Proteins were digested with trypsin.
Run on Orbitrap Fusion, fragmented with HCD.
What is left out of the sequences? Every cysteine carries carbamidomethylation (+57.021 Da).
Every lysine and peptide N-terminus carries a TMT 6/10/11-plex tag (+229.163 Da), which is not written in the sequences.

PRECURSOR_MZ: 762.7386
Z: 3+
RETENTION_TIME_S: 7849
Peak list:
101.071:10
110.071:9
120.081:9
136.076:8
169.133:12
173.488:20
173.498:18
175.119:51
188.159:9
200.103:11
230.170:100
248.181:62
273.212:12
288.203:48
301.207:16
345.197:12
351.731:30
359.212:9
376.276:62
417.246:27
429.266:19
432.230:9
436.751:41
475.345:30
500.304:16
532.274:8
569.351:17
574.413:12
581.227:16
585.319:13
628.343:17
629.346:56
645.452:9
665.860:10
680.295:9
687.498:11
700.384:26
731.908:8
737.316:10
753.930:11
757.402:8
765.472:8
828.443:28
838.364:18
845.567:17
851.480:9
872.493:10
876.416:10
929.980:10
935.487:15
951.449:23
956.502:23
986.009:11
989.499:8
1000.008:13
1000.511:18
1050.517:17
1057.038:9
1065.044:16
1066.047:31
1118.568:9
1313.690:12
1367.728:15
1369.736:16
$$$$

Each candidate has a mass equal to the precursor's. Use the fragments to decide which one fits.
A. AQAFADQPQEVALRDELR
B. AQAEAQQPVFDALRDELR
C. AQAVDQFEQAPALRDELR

B; AQAEAQQPVFDALRDELR.

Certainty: confident
Fragment annotation: 101.071 (immonium Q); 120.081 (immonium F); 175.119 (y(1)); 230.170 (whole tag); 273.212 (a(1)); 288.203 (y(2)); 301.207 (b(1)); 417.246 (y(3)); 429.266 (b(2)); 436.751 (y(7)++); 500.304 (b(3)); 532.274 (y(4)); 629.346 (b(4)); 665.860 (y(11)++); 700.384 (b(5)); 828.443 (b(6)); 872.493 (y(7)); 935.487 (b(15)++); 956.502 (b(7)); 1000.008 (b(16)++); 1000.511 (b(16)++ 13C); 1313.690 (y(11)-NH3)